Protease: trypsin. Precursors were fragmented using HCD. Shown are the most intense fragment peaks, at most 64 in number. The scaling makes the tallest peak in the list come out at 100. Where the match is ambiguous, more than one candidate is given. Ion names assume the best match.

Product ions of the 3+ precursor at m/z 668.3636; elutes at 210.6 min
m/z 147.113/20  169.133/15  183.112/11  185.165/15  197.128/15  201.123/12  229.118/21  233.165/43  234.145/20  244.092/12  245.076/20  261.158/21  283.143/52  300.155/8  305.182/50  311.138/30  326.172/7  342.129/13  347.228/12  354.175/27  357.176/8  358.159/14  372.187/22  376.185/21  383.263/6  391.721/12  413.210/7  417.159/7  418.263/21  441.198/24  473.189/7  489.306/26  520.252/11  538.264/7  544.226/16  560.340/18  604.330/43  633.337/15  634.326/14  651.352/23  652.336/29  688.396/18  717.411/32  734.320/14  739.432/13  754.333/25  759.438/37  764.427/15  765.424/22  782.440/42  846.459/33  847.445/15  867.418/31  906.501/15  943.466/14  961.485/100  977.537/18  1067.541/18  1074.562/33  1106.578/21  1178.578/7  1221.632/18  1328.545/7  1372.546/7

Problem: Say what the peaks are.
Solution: y1 (147.11), y3 (305.18), y4 (418.26), y5 (489.31), y6 (604.33), y7 (717.41), y8 (846.46), y9 (961.49), y10 (1074.56), y11 (1221.63), b3 (372.19), b7 (782.44), b7++ (391.72), y4-NH3++ (201.12), y9-H2O (943.47), b2-H2O (283.14), b3-H2O (354.18), b5-H2O (538.26), b6-H2O (651.35), b6-NH3 (652.34), b6-H2O++ (326.17), b7-H2O (764.43), b7-NH3 (765.42), int ID (229.12), int IF-CO (233.17), int DE (245.08), int IF (261.16), int LDA (300.16), int DAIG (357.18), int IDE (358.16), int FID (376.19), int DELD (473.19)

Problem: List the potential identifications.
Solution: (+43.01)-EKAPSIIFIDELDAIGTK
P(correct): 99%
Alternative assignments: none